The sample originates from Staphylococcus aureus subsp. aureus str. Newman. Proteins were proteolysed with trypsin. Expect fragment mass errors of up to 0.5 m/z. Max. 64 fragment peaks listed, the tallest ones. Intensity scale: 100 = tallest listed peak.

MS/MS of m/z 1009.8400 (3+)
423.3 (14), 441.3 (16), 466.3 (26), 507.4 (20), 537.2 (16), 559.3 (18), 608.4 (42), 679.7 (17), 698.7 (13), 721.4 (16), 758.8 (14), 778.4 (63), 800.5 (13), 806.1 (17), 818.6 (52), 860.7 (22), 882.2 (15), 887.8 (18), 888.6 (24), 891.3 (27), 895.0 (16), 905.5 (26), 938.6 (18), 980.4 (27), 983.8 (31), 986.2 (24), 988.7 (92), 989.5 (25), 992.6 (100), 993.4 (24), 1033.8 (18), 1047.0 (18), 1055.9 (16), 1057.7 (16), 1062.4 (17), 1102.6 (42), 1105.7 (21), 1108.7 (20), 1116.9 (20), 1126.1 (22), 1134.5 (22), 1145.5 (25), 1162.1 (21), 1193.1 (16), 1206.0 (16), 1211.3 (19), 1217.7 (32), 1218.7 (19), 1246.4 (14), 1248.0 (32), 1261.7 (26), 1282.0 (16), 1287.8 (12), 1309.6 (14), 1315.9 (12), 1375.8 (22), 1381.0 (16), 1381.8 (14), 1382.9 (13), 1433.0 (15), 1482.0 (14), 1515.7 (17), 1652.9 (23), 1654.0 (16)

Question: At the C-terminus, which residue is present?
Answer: Residue: lysine (K).

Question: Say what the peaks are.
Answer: {"466.3": "y4", "537.2": "y5 +A", "608.4": "y6 +A", "721.4": "y7 +L", "778.4": "y8 +G", "988.7": "y10 +PI", "1102.6": "y11 +N", "1217.7": "y12 +D", "1381.0": "y13 +Y", "1652.9": "y16 +GNT", "891.3": "y17++ +Q", "1062.4": "y20++ +QTI", "1105.7": "y21++ +S", "1162.1": "y22++ +L", "507.4": "b4", "818.6": "b7 +PTL", "905.5": "b8 +S", "1134.5": "b10 +QT", "1248.0": "b11 +I", "1375.8": "b12 +Q", "1246.4": "b23++", "1282.0": "b24++ +A", "800.5": "b7-H2O", "989.5": "y10 13C", "1218.7": "y12 13C", "1654.0": "y16 13C"}

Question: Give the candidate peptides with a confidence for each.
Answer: {"TYKNPTLSQTIQGNTYDNPIGLAAGFDK": "very strong, 99%"}